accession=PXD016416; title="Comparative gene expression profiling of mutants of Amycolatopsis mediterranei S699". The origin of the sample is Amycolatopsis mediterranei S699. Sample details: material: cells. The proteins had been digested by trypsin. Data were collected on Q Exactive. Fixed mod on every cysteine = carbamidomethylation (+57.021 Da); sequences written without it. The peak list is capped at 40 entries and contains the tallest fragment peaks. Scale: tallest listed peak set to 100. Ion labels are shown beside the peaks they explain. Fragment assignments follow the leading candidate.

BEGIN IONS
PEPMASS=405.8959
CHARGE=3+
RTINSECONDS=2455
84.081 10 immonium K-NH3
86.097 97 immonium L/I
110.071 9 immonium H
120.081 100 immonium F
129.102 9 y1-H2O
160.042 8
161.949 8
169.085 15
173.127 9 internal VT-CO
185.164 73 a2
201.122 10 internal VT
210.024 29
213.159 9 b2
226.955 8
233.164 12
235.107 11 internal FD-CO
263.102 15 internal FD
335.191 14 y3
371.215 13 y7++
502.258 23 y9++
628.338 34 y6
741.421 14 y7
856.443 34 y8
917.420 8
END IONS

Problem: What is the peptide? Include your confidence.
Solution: VLFDLGHVTSK
How sure: confident, 99%
Also possible: nothing close

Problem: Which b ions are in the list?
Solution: b2.